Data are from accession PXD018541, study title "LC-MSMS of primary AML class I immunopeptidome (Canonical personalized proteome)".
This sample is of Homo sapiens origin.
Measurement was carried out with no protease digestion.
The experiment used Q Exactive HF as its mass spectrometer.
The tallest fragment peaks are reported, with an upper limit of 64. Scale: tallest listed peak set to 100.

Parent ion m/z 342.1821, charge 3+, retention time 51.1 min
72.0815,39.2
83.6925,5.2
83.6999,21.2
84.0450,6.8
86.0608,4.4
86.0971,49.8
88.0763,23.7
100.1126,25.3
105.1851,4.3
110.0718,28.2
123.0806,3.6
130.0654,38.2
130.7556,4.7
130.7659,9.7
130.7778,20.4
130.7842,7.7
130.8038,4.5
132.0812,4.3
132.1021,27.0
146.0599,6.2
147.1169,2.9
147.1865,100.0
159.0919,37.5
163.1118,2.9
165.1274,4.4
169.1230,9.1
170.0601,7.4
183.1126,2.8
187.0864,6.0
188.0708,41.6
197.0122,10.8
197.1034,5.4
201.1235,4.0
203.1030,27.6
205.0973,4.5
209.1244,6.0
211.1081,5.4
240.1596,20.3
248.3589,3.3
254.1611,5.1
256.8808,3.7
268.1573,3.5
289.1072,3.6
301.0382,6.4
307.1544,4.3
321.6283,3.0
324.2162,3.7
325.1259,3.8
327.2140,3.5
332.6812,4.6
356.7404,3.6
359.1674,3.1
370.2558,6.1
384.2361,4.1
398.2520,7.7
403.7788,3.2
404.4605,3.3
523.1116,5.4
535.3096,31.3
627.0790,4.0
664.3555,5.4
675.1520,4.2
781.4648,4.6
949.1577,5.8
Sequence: GRLAHEVGW
Certainty: very high, 99%
PTMs: none
Precursor neutral mass: 1023.524 Da
Order taken from the database: G1-L3, V7-G8
Fragment assignments: y1 (205.0973); b3 (327.2140); b4 (398.2520); b5 (535.3096); b5(2+) (268.1573); b6 (664.3555); b6(2+) (332.6812); y1-18 (187.0864); b2-17 (197.1034); a4 (370.2558); immonium V (72.0815); immonium E-18 (84.0450); immonium L/I (86.0971); immonium H (110.0718); immonium W (159.0919)